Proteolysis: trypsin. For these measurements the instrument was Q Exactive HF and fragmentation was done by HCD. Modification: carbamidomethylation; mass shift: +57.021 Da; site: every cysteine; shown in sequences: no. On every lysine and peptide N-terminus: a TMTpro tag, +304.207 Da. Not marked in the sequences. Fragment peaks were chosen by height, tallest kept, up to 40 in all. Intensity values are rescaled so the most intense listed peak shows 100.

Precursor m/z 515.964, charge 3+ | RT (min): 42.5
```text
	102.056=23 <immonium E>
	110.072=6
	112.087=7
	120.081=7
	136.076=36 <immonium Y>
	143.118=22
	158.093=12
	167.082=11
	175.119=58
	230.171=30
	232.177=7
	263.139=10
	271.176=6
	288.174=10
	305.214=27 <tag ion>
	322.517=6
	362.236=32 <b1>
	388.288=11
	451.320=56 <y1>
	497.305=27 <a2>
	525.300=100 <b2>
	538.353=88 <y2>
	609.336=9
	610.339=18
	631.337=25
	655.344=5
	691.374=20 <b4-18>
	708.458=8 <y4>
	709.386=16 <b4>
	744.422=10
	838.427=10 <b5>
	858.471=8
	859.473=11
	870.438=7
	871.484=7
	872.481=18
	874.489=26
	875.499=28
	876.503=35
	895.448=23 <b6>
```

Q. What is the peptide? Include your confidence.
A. GYPSEGISK (almost certain)

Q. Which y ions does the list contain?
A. y1, y2 and y4.

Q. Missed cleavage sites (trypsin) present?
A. It has none.